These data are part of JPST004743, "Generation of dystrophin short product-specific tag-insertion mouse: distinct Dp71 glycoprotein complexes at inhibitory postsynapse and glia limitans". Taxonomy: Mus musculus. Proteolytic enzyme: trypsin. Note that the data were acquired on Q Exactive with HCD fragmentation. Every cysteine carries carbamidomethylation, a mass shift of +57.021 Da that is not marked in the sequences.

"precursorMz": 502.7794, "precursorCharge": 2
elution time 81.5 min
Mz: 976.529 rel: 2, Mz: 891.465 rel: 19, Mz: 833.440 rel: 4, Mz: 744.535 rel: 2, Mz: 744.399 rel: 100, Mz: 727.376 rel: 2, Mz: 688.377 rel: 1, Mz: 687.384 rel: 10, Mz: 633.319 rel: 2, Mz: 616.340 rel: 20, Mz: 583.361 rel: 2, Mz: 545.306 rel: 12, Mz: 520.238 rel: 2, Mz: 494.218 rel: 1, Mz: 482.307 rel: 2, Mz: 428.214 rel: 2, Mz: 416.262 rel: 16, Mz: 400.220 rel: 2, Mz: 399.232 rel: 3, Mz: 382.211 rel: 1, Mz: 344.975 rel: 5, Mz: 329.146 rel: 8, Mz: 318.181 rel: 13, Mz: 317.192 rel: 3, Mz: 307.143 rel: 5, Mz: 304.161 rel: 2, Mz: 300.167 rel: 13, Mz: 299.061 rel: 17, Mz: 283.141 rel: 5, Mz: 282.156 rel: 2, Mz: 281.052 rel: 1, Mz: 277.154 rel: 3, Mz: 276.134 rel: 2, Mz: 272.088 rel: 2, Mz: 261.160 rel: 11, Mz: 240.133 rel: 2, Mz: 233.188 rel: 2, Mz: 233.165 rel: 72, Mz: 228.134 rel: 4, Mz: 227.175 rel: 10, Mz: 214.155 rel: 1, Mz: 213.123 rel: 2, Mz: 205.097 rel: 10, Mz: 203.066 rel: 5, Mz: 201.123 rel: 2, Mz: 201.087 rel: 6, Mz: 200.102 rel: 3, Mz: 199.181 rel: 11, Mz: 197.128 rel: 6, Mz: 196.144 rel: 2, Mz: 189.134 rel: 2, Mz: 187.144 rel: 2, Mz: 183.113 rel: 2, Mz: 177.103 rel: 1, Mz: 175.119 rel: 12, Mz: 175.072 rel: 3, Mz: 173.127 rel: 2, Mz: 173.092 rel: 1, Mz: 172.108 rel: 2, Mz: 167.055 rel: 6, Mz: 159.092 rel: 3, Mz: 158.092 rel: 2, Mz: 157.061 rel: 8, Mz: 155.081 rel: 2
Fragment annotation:
m/z 189.134: y1
m/z 317.192: y2
m/z 416.262: y3
m/z 545.306: y4
m/z 616.340: y5
m/z 687.384: y6
m/z 744.399: y7
m/z 891.465: y8
m/z 261.160: b2
m/z 318.181: b3
m/z 172.108: y1-17
m/z 399.232: y3-17
m/z 727.376: y7-17
m/z 300.167: b3-18
m/z 233.165: a2
m/z 173.092: int(AE-28)
m/z 177.103: int(FG-28)
m/z 200.102: int(GAA)
m/z 201.087: int(AE)
m/z 205.097: int(FG)
m/z 228.134: int(VQ)
m/z 276.134: int(FGA)
m/z 329.146: int(GAAE)
m/z 428.214: int(AEVQ)
Proposed peptides:
1. LFGAAEVQR(+14.02), fairly high, 85%
Modifications: methylation on R9
Elemental formula: C45H73N13O13
Theoretical neutral mass: 1003.5451 Da
Mass error: -0.8 ppm
Share of listed intensity explained: 69%
Bonds covered: 8 of 8
Protein match: Spectrin alpha chain, non-erythrocytic 1 (Sptan1, P16546)
Species: Mus musculus
Neutral mass: 1003.544 Da
Residues the ladder does not order: none